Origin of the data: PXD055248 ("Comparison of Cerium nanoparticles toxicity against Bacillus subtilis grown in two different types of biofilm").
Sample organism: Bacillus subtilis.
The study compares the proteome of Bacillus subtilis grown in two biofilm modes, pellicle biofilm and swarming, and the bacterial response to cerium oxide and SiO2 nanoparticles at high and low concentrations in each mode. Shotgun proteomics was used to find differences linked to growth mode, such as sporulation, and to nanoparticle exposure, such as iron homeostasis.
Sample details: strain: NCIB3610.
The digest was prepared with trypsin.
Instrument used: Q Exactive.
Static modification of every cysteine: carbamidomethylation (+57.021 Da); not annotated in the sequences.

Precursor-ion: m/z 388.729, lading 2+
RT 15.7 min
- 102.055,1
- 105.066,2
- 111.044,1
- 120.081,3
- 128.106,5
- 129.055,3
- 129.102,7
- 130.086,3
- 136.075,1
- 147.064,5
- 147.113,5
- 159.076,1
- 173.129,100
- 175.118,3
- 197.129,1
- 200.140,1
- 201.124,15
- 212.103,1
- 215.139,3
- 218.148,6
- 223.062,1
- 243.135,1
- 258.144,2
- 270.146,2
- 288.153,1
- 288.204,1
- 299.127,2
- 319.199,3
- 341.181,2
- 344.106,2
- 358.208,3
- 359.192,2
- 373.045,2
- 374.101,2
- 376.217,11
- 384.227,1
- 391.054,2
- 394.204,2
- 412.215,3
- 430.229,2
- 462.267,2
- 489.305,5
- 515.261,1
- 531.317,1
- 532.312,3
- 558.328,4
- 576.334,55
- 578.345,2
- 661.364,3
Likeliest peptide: SISLGTAK, almost certain, 99%
Modified residues: none | Calculated mass: 775.4440 Da | Matched intensity: 78% | Source protein: Probable fructose-bisphosphate aldolase (fbaA, P13243) | Measured neutral mass: 775.443 Da | Order not shown by the fragments: S1-I2
Peak identities: 129.102 = y1-H2O; 130.086 = y1-NH3; 147.113 = y1; 159.076 = internal GT; 173.129 = a2; 200.140 = y2-H2O; 201.124 = b2; 218.148 = y2; 258.144 = internal SLG; 270.146 = b3-H2O; 288.153 = b3; 319.199 = y3; 358.208 = y4-H2O; 359.192 = y4-NH3; 376.217 = y4; 489.305 = y5; 558.328 = y6-H2O; 576.334 = y6